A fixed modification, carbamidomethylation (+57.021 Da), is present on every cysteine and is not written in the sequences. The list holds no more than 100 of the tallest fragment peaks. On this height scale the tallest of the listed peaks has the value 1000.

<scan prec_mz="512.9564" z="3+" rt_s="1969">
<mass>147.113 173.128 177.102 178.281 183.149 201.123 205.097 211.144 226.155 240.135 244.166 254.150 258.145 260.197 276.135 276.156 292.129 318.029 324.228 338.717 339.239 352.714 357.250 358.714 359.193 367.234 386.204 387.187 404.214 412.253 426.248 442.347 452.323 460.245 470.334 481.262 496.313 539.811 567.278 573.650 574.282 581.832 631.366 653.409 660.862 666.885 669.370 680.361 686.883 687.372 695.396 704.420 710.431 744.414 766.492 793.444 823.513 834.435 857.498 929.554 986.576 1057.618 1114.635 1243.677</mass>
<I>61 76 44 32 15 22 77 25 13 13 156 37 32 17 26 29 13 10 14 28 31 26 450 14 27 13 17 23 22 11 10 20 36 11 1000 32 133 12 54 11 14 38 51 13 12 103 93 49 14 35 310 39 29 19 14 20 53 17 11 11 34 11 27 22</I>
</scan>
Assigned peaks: 147.11 is y1 | 276.16 is y2 | 404.21 is y3 | 567.28 is y4 | 680.36 is y5 | 793.44 is y6 | 581.83 is y9(2+) | 666.89 is y11(2+) | 695.40 is y12(2+) | 205.10 is b2 | 276.14 is b3 | 744.41 is b7 | 857.50 is b8 | 258.15 is y2-18 | 386.20 is y3-18 | 387.19 is y3-17 | 177.10 is a2
Proposed sequence: FGAVNRVIIYQEK
Posterior probability: 0.99
Elemental formula: C71H113N19O19 | Calculated monoisotopic mass: 1535.8460 Da | Matched intensity: 25% | Bond coverage: 10 of 12 | Measured neutral mass: 1535.847 Da
Another precursor seems to contribute: SLLRPHFLNTPDK (3+, m/z 513.29): 201.12 is b2 | 359.19 is y3 | 574.28 is y5 | 687.37 is y6 | 704.42 is b6 | 834.44 is y7

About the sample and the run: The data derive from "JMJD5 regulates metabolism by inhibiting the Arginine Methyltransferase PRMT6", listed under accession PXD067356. Species in the dataset: Homo sapiens and Mus musculus. Experimental condition: genotype: JMJD5 wild type. Protease used: trypsin. The instrument was Orbitrap Fusion Lumos, and the fragmentation method was HCD.